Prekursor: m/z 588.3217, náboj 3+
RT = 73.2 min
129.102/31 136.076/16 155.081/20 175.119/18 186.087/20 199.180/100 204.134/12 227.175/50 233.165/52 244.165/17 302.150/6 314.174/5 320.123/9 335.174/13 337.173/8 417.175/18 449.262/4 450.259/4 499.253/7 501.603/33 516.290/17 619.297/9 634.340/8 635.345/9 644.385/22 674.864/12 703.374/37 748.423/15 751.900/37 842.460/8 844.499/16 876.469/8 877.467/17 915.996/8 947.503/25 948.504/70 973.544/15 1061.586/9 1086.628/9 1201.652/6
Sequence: LFPGFDLETVKNNLR (99%)
Mods: none
Matched intensity: 38%
Backbone bonds with an ion: 10 of 14
Protein match: Asparagine synthetase [glutamine-hydrolyzing] (Asns, Q61024)
Residues: 222-236
Residues whose order the peaks leave open: L1-F2, T9-V10, N12-L14
Ion assignments: 175.12 is y1; 516.29 is y4; 644.39 is y5; 844.50 is y7; 973.54 is y8; 1086.63 is y9; 1201.65 is y10; 674.86 is y11(2+); 703.37 is y12(2+); 751.90 is y13(2+); 501.60 is y13(3+); 233.17 is a2; 302.15 is internal FPG; 320.12 is internal GFD; 417.18 is internal PGFD

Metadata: The biological source of the sample is Mus musculus. Recorded for this sample: material: nuclear extract; extract: GFP-trap immunoprecipitate. Protease used: trypsin. Recorded with HCD fragmentation (instrument: Q Exactive HF-X).